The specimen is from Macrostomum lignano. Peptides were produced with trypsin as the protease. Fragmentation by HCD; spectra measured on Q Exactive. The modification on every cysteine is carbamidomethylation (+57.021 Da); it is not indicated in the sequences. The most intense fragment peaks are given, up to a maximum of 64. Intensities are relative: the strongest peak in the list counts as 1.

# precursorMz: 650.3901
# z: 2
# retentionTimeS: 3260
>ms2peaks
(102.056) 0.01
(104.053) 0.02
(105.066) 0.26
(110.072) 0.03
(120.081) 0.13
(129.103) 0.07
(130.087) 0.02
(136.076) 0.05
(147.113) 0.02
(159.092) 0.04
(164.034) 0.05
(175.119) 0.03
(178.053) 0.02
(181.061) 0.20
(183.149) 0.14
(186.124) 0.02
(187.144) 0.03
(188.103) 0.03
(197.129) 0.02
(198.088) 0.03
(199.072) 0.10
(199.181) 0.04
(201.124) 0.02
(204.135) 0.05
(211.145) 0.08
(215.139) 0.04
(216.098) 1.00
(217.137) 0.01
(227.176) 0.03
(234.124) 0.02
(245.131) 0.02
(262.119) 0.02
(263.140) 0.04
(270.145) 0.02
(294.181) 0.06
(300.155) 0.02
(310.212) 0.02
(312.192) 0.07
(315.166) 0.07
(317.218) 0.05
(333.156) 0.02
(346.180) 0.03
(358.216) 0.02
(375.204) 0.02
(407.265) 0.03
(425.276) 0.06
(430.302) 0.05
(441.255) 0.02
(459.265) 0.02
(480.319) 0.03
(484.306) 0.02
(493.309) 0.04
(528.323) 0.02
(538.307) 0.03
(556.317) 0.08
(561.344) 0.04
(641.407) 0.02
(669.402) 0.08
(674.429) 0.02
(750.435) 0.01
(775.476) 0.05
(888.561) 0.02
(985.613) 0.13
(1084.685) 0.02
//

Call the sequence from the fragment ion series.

With m/z 650.3901 and charge 2+, the precursor has a neutral mass of 1298.766 Da.

The y ions, taken from the C-terminus, build up from water plus a proton (19.018):
y1 147.113: +128.095 = K
y2 204.135: +57.022 = G
y3 317.218: +113.083 = L/I
y4 430.302: +113.084 = L/I
y5 561.344: +131.042 = M
y6 674.429: +113.085 = L/I
y7 775.476: +101.047 = T
y8 888.561: +113.085 = L/I
y9 985.613: +97.052 = P
y10 1084.685: +99.072 = V
MH+ exceeds the last y ion by 215.09, corresponding to a gap that may be N + T, or Q + S (this step gives no order)

b ions in order from the N-terminus, measured from a proton (1.007):
b2 216.098: +215.091 = a gap that may be N + T, or Q + S (this step gives no order)
b3 315.166: +99.068 = V

Sequence with mass gaps: [215.091]VPLTLMLLGK. I and L are not distinguished.

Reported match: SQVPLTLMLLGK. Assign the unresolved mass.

215.091 Da is SQ, whose residues add up to 215.091.
Calculated mass 1298.763 Da; observed 1298.766 Da.

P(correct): 99%
Interpreted peaks: imm. M (104.053) | y1-H2O (129.103) | y1-NH3 (130.087) | y1 (147.113) | internal PL-CO (183.149) | y2-H2O (186.124) | internal LT-CO (187.144) | a2 (188.103) | internal VP (197.129) | b2-H2O (198.088) | b2-NH3 (199.072) | internal LL-CO (199.181) | y2 (204.135) | internal PL (211.145) | internal LT (215.139) | b2 (216.098) | internal LM-CO (217.137) | internal LL (227.176) | internal LM (245.131) | internal PLT-H2O (294.181) | internal VPL (310.212) | internal PLT (312.192) | b3 (315.166) | y3 (317.218) | internal TLM (346.180) | internal LML (358.216) | internal PLTL (425.276) | y4 (430.302) | internal LTLM (459.265) | y9-H2O^2 (484.306) | y9^2 (493.309) | internal PLTLM (556.317) | y5 (561.344) | internal PLTLML (669.402) | y6 (674.429) | y7 (775.476) | y8 (888.561) | y9 (985.613) | y10 (1084.685)